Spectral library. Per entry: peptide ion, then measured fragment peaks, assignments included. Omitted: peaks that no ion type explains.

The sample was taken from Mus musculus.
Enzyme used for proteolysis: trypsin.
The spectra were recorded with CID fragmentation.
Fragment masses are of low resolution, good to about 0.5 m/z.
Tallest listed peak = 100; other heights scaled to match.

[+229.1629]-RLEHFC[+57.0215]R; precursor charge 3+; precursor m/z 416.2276
175.2: 6.3 y1, 193.7: 4.6 b1++, 310.3: 5.1 y4++
314.8: 39.3 b3++, 335.1: 5.2 y2, 375.0: 12.1 y5++ or b4-NH3++
383.3: 14.5 b4++, 386.1: 24.2 b1, 410.6: 100.0 p-H2O+++
456.8: 12.1 b5++, 482.2: 19.0 y3, 536.9: 24.5 b6++
611.4: 7.8 b3-NH3, 619.4: 26.6 y4
Estimated confidence: secure

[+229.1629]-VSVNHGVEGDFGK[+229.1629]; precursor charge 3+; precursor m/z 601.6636
348.2: 52.7 y4++, 376.2: 28.0 y1, 383.7: 15.3 b5++
412.2: 23.3 b6++, 432.1: 9.6 y6-H2O++, 441.3: 32.3 y6++
461.7: 34.5 b7++, 490.8: 10.5 y7++, 519.4: 23.9 y8++
554.8: 100.0 b9++, 580.2: 16.5 y3, 595.6: 42.4 p-H2O+++
695.3: 43.6 y4, 705.5: 10.7 b12-H2O++, 714.4: 13.2 b12++
823.4: 20.2 b6, 922.4: 35.6 b7, 1037.4: 16.3 y8
1108.5: 24.6 b9
Estimated confidence: probable